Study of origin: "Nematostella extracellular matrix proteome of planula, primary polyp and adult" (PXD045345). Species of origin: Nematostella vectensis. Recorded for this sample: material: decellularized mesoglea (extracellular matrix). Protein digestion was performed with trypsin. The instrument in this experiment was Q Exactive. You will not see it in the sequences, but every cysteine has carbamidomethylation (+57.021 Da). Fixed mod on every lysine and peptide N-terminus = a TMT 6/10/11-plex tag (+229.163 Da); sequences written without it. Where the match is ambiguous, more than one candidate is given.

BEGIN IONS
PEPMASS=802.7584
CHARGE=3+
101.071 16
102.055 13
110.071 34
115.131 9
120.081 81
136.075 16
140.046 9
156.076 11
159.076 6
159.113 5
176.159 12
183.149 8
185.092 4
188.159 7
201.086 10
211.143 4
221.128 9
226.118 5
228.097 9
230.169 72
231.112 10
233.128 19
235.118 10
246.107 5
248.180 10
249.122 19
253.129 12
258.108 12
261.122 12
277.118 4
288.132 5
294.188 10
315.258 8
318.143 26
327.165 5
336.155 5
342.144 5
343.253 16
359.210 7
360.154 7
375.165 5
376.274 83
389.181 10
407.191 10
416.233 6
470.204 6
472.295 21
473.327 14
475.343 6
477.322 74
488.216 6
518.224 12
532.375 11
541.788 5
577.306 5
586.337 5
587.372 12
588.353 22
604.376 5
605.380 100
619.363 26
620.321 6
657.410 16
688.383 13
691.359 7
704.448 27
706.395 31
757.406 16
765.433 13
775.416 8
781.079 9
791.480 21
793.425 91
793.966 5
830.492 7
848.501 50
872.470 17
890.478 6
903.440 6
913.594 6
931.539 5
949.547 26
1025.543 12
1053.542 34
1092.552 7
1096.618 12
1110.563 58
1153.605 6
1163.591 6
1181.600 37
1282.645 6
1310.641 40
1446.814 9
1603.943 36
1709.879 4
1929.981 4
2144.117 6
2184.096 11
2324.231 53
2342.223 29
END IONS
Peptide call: LEFSSPYGAEFTGSVQTK
Confidence in the match: 99%
Other candidates: none
Elemental formula: C104[13C]8H170N22[15N]2O34 | Error: +0.6 ppm | Bond coverage: 17 of 17 | Species: Nematostella vectensis | Measured neutral mass: 2405.253 Da | Residues whose order the peaks leave open: none
What each peak is:
* 376.274 = y1
* 477.322 = y2
* 605.380 = y3
* 704.448 = y4
* 791.480 = y5
* 848.501 = y6
* 949.547 = y7
* 1096.618 = y8
* 343.253 = b1
* 472.295 = b2
* 619.363 = b3
* 706.395 = b4
* 793.425 = b5
* 890.478 = b6
* 1053.542 = b7
* 1110.563 = b8
* 1181.600 = b9
* 1310.641 = b10
* 587.372 = y3-H2O
* 588.353 = y3-NH3
* 294.188 = y3-H2O 2+
* 830.492 = y6-H2O
* 931.539 = y7-H2O
* 688.383 = b4-H2O
* 775.416 = b5-H2O
* 872.470 = b6-H2O
* 1092.552 = b8-H2O
* 1163.591 = b9-H2O
* 315.258 = a1
* 765.433 = a5
* 1025.543 = a7
* 1153.605 = a9
* 1282.645 = a10
* 159.076 = internal TG
* 185.092 = internal SP
* 201.086 = internal AE
* 221.128 = internal FT-CO
* 228.097 = internal TGS-H2O
* 231.112 = internal FT-H2O
* 233.128 = internal PY-CO
* 246.107 = internal TGS
* 249.122 = internal FT
* 258.108 = internal GAE
* 261.122 = internal PY
* 277.118 = internal EF
* 318.143 = internal PYG
* 389.181 = internal PYGA
* 518.224 = internal PYGAE
* 101.071 = imm. Q
* 102.055 = imm. E
* 120.081 = imm. F
* 136.075 = imm. Y
* 230.169 = whole tag